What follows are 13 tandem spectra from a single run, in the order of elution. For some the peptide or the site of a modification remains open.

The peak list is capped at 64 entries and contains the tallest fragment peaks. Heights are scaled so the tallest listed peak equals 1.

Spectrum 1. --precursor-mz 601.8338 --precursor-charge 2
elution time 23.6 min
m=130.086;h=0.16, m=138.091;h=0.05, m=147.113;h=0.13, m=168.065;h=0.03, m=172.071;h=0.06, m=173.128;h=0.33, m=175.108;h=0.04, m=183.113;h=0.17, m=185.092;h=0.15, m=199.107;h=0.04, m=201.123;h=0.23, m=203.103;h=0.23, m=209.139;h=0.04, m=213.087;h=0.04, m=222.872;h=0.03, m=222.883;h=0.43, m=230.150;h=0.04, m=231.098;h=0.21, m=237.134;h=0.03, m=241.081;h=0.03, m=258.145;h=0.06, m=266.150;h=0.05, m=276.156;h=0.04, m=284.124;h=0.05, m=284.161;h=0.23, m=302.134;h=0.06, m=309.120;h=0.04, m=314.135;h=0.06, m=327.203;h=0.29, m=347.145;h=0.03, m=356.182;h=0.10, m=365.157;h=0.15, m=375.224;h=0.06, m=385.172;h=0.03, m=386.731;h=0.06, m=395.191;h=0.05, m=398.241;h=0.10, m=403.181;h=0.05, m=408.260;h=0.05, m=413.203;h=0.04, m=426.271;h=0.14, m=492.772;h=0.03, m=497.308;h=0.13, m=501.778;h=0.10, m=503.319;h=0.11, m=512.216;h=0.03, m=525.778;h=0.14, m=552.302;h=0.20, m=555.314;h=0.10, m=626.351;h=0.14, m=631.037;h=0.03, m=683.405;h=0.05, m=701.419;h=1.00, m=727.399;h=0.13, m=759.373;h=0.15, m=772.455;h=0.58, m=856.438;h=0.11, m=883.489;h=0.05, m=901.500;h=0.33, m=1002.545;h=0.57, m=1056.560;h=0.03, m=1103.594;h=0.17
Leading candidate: VTTEAPTKVEK
P(correct): 0.99
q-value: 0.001
From protein: Ferredoxin--NADP reductase, chloroplastic (KK1_013115, A0A151TIC0)
Stretches of unproven order: P6-T7
Matched peaks:
| m/z | ion |
|---|---|
| 130.09 | y1-NH3 |
| 147.11 | y1 |
| 173.13 | a2 |
| 175.11 | int(TT-CO) |
| 183.11 | b2-H2O |
| 185.09 | int(TT-H2O) |
| 199.11 | int(PT) |
| 201.12 | b2 |
| 203.10 | int(TT) |
| 213.09 | int(TE-H2O) |
| 230.15 | int(TK) |
| 231.10 | int(TE) |
| 258.15 | y2-H2O |
| 276.16 | y2 |
| 284.12 | int(TEA-H2O) |
| 284.16 | b3-H2O |
| 302.13 | int(TEA) |
| 327.20 | int(PTK) |
| 375.22 | y3 |
| 386.73 | y7++ |
| 398.24 | int(APTK) |
| 403.18 | int(TTEA) |
| 413.20 | b4-H2O |
| 426.27 | int(PTKV) |
| 492.77 | y9-H2O++ |
| 501.78 | y9++ |
| 503.32 | y4 |
| 552.30 | y10++ |
| 555.31 | int(PTKVE) |
| 683.41 | y6-H2O |
| 701.42 | y6 |
| 772.46 | y7 |
| 883.49 | y8-H2O |
| 901.50 | y8 |
| 1002.55 | y9 |
| 1056.56 | b10 |
| 1103.59 | y10 |

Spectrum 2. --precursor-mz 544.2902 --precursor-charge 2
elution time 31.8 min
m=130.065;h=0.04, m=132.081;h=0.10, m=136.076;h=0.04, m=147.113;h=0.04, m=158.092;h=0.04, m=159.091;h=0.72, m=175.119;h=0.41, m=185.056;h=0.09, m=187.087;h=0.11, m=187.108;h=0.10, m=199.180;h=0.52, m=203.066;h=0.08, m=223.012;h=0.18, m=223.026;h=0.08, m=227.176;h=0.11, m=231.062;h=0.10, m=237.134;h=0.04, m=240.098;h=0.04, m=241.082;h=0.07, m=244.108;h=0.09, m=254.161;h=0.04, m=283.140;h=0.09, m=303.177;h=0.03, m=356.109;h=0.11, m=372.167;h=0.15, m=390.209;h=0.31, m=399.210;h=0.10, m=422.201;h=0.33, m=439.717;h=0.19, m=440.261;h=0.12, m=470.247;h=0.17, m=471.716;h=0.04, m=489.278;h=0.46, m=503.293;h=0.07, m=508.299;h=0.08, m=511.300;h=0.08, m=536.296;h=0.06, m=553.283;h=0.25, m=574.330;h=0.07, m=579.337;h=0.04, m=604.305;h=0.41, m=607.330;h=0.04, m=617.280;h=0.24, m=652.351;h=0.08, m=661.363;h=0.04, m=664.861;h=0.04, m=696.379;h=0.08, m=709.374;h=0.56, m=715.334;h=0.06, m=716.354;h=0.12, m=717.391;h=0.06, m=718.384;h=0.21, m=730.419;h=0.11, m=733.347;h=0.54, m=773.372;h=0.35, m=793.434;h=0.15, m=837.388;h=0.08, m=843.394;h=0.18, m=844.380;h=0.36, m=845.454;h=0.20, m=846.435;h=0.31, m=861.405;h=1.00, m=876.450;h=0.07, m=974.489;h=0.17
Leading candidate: no confident match

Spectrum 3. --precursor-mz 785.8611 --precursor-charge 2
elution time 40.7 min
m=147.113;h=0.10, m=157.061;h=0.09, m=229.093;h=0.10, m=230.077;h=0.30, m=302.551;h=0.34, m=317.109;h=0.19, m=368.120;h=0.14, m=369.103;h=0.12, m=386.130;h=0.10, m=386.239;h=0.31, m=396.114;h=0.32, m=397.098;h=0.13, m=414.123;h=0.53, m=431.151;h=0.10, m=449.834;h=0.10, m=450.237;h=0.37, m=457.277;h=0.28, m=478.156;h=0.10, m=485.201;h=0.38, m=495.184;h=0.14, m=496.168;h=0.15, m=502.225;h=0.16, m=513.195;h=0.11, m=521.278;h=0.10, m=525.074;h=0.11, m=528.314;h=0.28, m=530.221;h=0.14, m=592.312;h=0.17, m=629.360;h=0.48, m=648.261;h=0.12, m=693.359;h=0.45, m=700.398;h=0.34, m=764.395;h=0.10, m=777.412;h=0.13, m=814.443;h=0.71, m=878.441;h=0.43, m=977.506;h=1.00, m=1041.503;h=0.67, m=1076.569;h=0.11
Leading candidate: SN(deam)NNVYNATAAGM(ox)VK
P(correct): 0.80
Next best: SNN(deam)NVYNATAAGM(ox)VK (prob. 0.15)
Localization is not certain.
From protein: Cytochrome f (petA, A0A1D8DAS4)
Matched peaks for the first candidate:
| m/z | ion |
|---|---|
| 147.11 | y1 |
| 317.11 | b3 |
| 386.24 | y4-CH4SO |
| 414.12 | b4-NH3 |
| 431.15 | b4 |
| 450.24 | y4 |
| 457.28 | y5-CH4SO |
| 502.23 | a5 |
| 513.20 | b5-NH3 |
| 521.28 | y5 |
| 528.31 | y6-CH4SO |
| 530.22 | b5 |
| 592.31 | y6 |
| 629.36 | y7-CH4SO |
| 693.36 | y7 |
| 700.40 | y8-CH4SO |
| 764.40 | y8 |
| 814.44 | y9-CH4SO |
| 878.44 | y9 |
| 977.51 | y10-CH4SO |
| 1041.50 | y10 |
| 1076.57 | y11-CH4SO |

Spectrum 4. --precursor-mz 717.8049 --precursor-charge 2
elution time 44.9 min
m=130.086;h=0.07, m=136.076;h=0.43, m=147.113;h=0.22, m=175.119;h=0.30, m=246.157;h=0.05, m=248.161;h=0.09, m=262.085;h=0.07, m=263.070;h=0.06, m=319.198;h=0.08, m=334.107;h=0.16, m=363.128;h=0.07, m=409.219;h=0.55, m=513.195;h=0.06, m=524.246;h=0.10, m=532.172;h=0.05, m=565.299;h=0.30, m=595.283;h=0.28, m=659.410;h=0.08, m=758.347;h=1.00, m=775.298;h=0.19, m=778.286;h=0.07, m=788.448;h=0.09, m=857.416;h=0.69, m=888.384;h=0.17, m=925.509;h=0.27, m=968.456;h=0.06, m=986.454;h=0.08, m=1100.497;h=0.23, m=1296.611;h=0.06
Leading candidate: ADM(ox)NEVYADYAR isolated at M+1
P(correct): 0.99
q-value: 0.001
From protein: Alpha-galactosidase (KK1_005616, A0A151U120)
Stretches of unproven order: A1-M3
Matched peaks:
| m/z | ion |
|---|---|
| 136.08 | immonium Y |
| 175.12 | y1 |
| 246.16 | y2 |
| 262.09 | int(M(ox)N) |
| 263.07 | int(DM(ox)) |
| 334.11 | b3 |
| 409.22 | y3 |
| 513.20 | b5-CH4SO |
| 524.25 | y4 |
| 595.28 | y5 |
| 758.35 | y6 |
| 857.42 | y7 |
| 968.46 | y8-H2O |
| 986.45 | y8 |
| 1100.50 | y9 |

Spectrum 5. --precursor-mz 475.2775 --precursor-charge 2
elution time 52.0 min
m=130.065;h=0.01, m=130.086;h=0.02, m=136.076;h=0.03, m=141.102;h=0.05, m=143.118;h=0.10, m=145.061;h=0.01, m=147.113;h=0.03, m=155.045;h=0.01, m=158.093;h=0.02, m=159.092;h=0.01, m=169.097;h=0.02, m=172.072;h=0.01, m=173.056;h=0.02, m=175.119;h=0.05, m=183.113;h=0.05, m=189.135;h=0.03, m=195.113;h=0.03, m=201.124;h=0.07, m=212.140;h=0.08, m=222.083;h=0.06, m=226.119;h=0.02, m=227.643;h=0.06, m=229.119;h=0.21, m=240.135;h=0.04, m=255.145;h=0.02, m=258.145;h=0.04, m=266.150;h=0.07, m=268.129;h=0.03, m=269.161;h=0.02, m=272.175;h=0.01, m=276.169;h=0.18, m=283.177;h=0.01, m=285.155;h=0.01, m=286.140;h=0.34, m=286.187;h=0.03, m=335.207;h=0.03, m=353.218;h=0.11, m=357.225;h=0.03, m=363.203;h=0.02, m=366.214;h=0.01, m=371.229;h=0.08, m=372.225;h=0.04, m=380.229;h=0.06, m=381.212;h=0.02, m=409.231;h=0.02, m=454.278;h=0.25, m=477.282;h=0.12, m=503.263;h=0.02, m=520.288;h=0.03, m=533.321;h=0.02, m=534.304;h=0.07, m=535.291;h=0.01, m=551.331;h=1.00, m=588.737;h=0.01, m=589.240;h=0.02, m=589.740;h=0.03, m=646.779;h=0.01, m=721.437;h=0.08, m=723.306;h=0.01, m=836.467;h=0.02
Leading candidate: LDGIPPAPR(me)
P(correct): 0.75
Matched peaks:
| m/z | ion |
|---|---|
| 141.10 | int(PA-CO) |
| 145.06 | int(DG-CO) |
| 169.10 | int(PA) |
| 173.06 | int(DG) |
| 189.14 | y1 |
| 195.11 | int(PP) |
| 201.12 | a2 |
| 227.64 | y4++ |
| 229.12 | b2 |
| 258.15 | a3 |
| 266.15 | int(PPA) |
| 268.13 | b3-H2O |
| 269.16 | y2-NH3 |
| 276.17 | y5++ |
| 286.14 | b3 |
| 286.19 | y2 |
| 357.23 | y3 |
| 363.20 | int(PPAP) |
| 381.21 | b4-H2O |
| 454.28 | y4 |
| 534.30 | y5-NH3 |
| 551.33 | y5 |
| 721.44 | y7 |
| 836.47 | y8 |

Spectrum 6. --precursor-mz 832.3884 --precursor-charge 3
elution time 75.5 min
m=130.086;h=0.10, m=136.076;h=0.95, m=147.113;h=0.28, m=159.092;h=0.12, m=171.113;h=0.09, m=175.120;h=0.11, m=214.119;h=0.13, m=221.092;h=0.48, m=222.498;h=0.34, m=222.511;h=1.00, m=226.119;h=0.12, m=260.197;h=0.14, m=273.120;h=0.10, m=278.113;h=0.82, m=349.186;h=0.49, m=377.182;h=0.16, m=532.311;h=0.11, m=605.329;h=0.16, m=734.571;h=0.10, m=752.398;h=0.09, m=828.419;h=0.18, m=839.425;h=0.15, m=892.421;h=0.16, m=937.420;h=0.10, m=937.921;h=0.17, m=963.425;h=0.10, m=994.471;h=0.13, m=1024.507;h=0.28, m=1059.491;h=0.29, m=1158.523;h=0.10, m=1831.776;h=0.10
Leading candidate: YGGVMIWDRYNDGQSGYSNAIK isolated at M+1
P(correct): 0.90
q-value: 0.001
From protein: Acidic endochitinase (KK1_041077, A0A151R509)
Stretches of unproven order: Y1-G2, M5-I6, W7-D12, G13-Q14, G16-Y17, S18-A20
Matched peaks:
| m/z | ion |
|---|---|
| 130.09 | y1-NH3 |
| 136.08 | immonium Y |
| 147.11 | y1 |
| 159.09 | immonium W |
| 214.12 | int(GGV) |
| 221.09 | b2 |
| 260.20 | y2 |
| 273.12 | int(GQS) |
| 278.11 | b3 |
| 349.19 | a4 |
| 377.18 | b4 |
| 532.31 | y5 |
| 752.40 | y7 |
| 839.43 | y8 |
| 937.42 | y16++ |
| 937.92 | y16++ isotope |
| 1024.51 | y10 |
| 1059.49 | y18++ |

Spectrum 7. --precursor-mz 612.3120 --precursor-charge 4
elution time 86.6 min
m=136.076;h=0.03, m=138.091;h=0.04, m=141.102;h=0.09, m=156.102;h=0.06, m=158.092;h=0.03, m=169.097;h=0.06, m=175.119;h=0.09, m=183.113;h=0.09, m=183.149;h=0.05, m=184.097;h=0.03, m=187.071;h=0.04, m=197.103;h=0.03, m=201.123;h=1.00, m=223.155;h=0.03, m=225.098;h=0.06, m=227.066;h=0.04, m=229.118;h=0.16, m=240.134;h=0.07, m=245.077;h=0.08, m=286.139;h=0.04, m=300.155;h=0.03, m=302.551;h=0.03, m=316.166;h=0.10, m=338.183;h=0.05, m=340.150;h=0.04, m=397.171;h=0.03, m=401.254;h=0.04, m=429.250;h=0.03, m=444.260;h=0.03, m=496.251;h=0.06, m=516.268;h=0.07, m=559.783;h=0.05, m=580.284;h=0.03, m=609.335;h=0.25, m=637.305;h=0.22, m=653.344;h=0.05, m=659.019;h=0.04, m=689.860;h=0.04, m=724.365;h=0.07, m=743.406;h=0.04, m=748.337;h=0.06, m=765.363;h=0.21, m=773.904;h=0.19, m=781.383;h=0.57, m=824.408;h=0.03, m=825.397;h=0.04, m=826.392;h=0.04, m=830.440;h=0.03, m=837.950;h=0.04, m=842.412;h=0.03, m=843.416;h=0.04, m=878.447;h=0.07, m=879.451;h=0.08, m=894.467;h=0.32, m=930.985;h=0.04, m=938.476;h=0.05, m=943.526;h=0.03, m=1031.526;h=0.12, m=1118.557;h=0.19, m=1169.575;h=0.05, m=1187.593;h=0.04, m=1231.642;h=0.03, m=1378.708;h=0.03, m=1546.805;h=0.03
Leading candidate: none found

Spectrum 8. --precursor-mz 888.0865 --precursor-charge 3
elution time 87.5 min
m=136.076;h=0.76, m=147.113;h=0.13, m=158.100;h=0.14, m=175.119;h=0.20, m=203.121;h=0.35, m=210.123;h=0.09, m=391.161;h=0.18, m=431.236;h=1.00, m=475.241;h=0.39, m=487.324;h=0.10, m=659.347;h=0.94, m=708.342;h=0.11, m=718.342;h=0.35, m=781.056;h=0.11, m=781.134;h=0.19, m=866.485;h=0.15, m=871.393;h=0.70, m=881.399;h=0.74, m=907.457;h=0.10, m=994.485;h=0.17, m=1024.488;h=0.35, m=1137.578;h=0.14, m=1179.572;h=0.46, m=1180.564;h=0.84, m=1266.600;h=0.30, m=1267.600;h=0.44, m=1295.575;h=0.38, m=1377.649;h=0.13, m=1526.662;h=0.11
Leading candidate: MVAAGAEHSVAITEN(deam)GELYGWGWGR
P(correct): 0.90
From protein: E3 ubiquitin-protein ligase HERC4 (KK1_030914, A0A151RY49)
Stretches of unproven order: M1-A11, T13-E14, G16-E17, G20-W21, G22-G24
Matched peaks:
| m/z | ion |
|---|---|
| 136.08 | immonium Y |
| 175.12 | y1 |
| 203.12 | a2 |
| 475.24 | y4 |
| 718.34 | y6 |
| 881.40 | y7 |
| 994.49 | y8 |
| 1024.49 | b11 |
| 1137.58 | b12 |
| 1180.56 | y10 |
| 1295.58 | y11 |

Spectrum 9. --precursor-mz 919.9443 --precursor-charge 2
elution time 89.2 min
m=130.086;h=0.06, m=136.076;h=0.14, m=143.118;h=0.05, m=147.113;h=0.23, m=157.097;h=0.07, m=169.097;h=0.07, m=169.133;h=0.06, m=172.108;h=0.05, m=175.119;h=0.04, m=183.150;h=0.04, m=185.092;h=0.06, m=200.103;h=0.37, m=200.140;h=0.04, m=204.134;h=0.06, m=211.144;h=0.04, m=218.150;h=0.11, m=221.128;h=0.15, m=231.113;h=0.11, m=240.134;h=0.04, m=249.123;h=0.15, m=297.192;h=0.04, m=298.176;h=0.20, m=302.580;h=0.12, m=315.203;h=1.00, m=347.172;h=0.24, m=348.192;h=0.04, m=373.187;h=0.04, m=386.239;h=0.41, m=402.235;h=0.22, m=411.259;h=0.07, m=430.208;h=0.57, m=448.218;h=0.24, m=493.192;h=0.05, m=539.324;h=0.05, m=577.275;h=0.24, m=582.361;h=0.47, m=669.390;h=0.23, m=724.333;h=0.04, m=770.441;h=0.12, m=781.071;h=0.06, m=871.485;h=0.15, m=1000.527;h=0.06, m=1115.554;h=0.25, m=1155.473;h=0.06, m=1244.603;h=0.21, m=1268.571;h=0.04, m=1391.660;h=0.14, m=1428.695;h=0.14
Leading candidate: (carb)-GVFTFEDETTSPVAPAK
P(correct): 0.90
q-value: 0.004
From protein: Stress-induced protein SAM22 (KK1_004210, A0A151SSV3)
Stretches of unproven order: G1-V2, P12-V13
Matched peaks:
| m/z | ion |
|---|---|
| 130.09 | y1-NH3 |
| 147.11 | y1 |
| 157.10 | int(SP-CO) |
| 169.10 | int(AP) |
| 172.11 | a2 |
| 185.09 | int(SP) |
| 200.10 | b2 |
| 200.14 | y2-H2O |
| 218.15 | y2 |
| 221.13 | int(FT-CO) |
| 231.11 | int(FT-H2O) |
| 240.13 | int(APA) |
| 249.12 | int(FT) |
| 297.19 | y3-H2O |
| 298.18 | y3-NH3 |
| 315.20 | y3 |
| 347.17 | b3 |
| 348.19 | int(VFT) |
| 386.24 | y4 |
| 430.21 | b4-H2O |
| 448.22 | b4 |
| 493.19 | int(TFED) |
| 577.28 | b5-H2O |
| 582.36 | y6 |
| 669.39 | y7 |
| 724.33 | b6 |
| 770.44 | y8 |
| 871.49 | y9 |
| 1000.53 | y10 |
| 1115.55 | y11 |
| 1244.60 | y12 |
| 1391.66 | y13 |

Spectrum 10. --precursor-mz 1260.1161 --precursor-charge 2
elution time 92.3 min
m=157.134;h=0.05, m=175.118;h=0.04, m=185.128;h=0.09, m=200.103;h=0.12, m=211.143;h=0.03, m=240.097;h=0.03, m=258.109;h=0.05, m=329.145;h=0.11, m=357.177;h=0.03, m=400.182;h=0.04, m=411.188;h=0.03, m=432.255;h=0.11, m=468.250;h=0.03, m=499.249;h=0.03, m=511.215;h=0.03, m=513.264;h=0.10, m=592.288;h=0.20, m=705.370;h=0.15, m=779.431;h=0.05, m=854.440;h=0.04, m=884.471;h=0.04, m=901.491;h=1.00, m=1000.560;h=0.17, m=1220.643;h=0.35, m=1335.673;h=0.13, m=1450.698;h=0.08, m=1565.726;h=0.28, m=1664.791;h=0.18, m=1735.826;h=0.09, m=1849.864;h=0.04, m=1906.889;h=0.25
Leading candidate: AIAQEVGNAVDDDGYVPVIC(cam)GLSR isolated at M+1
P(correct): 0.99
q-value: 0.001
From protein: 2-isopropylmalate synthase (KK1_008131, A0A151U7Z0)
Stretches of unproven order: A1-I2, A3-E5, G14-Y15, P17-V18, G21-S23
Matched peaks:
| m/z | ion |
|---|---|
| 157.13 | a2 |
| 175.12 | y1 |
| 185.13 | b2 |
| 200.10 | int(AQ) |
| 240.10 | int(QE-H2O) |
| 258.11 | int(QE) |
| 329.15 | int(AQE) |
| 357.18 | int(QEV) |
| 400.18 | int(EVGN) |
| 432.26 | y4 |
| 513.26 | b5 |
| 592.29 | y5 |
| 705.37 | y6 |
| 854.44 | b9 |
| 884.47 | y8-NH3 |
| 901.49 | y8 |
| 1000.56 | y9 |
| 1220.64 | y11 |
| 1335.67 | y12 |
| 1450.70 | y13 |
| 1565.73 | y14 |
| 1664.79 | y15 |
| 1735.83 | y16 |
| 1849.86 | y17 |
| 1906.89 | y18 |

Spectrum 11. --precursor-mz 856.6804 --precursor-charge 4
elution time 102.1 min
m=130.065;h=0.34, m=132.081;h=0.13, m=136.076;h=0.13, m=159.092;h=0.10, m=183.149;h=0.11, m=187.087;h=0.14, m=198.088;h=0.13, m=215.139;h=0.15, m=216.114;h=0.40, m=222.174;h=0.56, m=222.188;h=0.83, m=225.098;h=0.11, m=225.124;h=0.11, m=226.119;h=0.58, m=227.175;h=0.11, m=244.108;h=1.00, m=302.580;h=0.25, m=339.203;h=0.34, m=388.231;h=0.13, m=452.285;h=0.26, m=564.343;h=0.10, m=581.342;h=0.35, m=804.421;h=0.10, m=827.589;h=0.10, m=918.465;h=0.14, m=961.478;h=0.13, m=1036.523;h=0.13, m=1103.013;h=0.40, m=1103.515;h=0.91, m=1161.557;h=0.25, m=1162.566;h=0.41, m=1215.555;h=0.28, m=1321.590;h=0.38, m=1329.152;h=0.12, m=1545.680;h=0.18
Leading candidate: GWAPQLLILSHPSTGGFLSHC(cam)GWNSTVEGVGR isolated at M+3
P(correct): 0.90
From protein: Cytokinin-O-glucosyltransferase 3 (KK1_012769, A0A151THH8)
Stretches of unproven order: G1-W2, A3-H11, P12-L18, S19-H20, G22-W23, S25-E28, G29-R32
Matched peaks:
| m/z | ion |
|---|---|
| 159.09 | immonium W |
| 216.11 | a2 |
| 244.11 | b2 |
| 339.20 | int(PQL) |
| 388.23 | y4 |
| 452.29 | int(PQLL) |
| 804.42 | y8 |
| 918.47 | y9 |
| 1103.01 | y21++ |
| 1103.52 | y21++ isotope |
| 1161.56 | y11 |
| 1162.57 | y11 isotope |
| 1321.59 | y12 |
| 1545.68 | y14 |

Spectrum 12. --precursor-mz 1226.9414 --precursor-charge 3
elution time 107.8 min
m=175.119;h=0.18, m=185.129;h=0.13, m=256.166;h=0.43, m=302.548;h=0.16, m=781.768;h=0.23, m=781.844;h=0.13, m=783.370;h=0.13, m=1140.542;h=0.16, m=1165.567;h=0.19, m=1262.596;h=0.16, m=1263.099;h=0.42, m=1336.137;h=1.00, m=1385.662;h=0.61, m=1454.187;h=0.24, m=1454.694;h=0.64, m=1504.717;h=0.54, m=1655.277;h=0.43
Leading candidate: LAALSDVTHVFFVSWTNRPTESENSEVNGAMLR isolated at M+1
P(correct): 0.90
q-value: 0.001
From protein: Uncharacterized protein C757.02c family (KK1_009708, A0A151TU12)
Stretches of unproven order: L1-A2, S5-V7, F12-L32
Matched peaks:
| m/z | ion |
|---|---|
| 175.12 | y1 |
| 185.13 | b2 |
| 256.17 | b3 |
| 1262.60 | y22++ |
| 1263.10 | y22++ isotope |
| 1336.14 | y23++ |
| 1385.66 | y24++ |
| 1454.19 | y25++ |
| 1454.69 | y25++ isotope |
| 1504.72 | y26++ |
| 1655.28 | y29++ |

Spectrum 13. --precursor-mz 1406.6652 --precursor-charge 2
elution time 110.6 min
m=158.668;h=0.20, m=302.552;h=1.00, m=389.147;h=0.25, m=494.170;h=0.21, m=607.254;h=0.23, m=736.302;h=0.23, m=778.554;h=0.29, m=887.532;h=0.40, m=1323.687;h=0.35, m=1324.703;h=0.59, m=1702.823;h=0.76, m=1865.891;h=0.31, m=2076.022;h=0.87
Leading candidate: AFC(cam)DLEPIYTYEGTYDINTLVTGR isolated at M+1
P(correct): 0.60
Matched peaks:
| m/z | ion |
|---|---|
| 389.15 | int(C(cam)DL) |
| 494.17 | b4 |
| 607.25 | b5 |
| 736.30 | b6 |
| 1702.82 | y15 |
| 1865.89 | y16 |
| 2076.02 | y18 |

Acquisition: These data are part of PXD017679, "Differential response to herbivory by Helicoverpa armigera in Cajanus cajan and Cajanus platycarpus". The sample comes from Cajanus cajan. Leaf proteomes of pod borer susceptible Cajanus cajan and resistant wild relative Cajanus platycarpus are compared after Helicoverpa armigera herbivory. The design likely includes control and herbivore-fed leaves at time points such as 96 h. Sample conditions: material: leaf. The protease used was trypsin. What were the spectra measured on? Q Exactive HF.